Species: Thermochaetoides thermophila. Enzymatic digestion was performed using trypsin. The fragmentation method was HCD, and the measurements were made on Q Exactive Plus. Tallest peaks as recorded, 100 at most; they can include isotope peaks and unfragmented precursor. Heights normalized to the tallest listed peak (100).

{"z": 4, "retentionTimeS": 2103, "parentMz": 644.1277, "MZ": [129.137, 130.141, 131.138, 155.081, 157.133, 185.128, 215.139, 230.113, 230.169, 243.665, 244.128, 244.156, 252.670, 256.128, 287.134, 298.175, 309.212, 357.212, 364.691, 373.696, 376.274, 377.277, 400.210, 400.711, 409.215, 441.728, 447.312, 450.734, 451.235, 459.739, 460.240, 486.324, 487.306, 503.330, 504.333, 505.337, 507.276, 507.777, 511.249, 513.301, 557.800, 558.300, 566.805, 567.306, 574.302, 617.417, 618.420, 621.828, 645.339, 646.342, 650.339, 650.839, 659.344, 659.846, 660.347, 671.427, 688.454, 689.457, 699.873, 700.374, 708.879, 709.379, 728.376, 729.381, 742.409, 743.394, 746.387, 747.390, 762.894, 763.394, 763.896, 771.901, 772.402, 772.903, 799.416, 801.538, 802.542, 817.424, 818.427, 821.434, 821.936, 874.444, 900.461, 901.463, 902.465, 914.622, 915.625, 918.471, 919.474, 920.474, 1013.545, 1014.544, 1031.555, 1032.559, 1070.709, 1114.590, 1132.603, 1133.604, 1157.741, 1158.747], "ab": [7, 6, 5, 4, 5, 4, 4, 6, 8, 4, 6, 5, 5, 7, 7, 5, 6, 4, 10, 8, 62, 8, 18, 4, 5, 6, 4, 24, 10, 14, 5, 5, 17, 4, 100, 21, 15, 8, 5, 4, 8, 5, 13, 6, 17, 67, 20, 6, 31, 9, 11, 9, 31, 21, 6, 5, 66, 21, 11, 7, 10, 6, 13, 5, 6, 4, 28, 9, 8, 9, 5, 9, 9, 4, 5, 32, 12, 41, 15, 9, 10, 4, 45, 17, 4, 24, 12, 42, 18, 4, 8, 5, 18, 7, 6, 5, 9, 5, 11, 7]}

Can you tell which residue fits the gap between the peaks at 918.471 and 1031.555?
Taking the difference yields 113.084, in agreement with leucine or isoleucine (L/I), residue mass 113.084.

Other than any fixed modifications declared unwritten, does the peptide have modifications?
Yep: a TMT 6/10/11-plex tag on the N-terminus and a TMT 6/10/11-plex tag on K21.

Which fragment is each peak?
y(2)	504.333
y(3)	617.417
y(4)	688.454
y(1)	376.274
b(7)-H2O	900.461
b(7)	918.471
b(6)	817.424
y(5)	801.538
b(5)	746.387
y(6)	914.622
y(4) iso1	689.457
y(2) iso1	505.337
y(3) iso1	618.420
b(8)	1031.555
b(7) iso1	919.474
b(7)-H2O iso1	901.463
b(3)	574.302
y(2)-NH3	487.306
b(6) iso1	818.427
b(5)-H2O	728.376
y(5) iso1	802.542
y(6) iso1	915.625
y(9)	1157.741
b(5) iso1	747.390
b(9)	1132.603
y(1) iso1	377.277
b(8)-H2O	1013.545
intact tag	230.169
reporter ion	129.137
b(8) iso1	1032.559
int(TQG)	287.134
y(9) iso1	1158.747
int(TQ)	230.113
int(ATA)	244.128
y(8)	1070.709
reporter ion	130.141
y(3)++	309.212
y(2)++	252.670
y(2)-H2O	486.324
y(4)-NH3	671.427
b(6)-H2O	799.416
b(5)-H2O iso1	729.381
y(2)-NH3++	244.156
reporter ion	131.138
int(LA-CO)	157.133
b(9)-H2O	1114.590
b(9) iso1	1133.604
b(8)-H2O iso1	1014.544
int(TL)	215.139
b(7)-H2O iso2	902.465
b(7) iso2	920.474
int(SGVL)	357.212
int(LA)	185.128

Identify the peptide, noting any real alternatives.
(+229.16)-NTEATATLTQGVSGVLLALQK(+229.16)
Confidence: very high

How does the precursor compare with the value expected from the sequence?
-1.0 ppm, based on a calculated m/z of 644.1283.

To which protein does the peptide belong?
Alpha,alpha-trehalose phosphate synthase subunit-like protein (CTHT_0055710, G0SC30, Chaetomium thermophilum), residues 880 to 900.

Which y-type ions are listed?
y1, y2, y3, y4, y5, y6, y8 and y9.

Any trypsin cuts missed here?
No missed cleavages.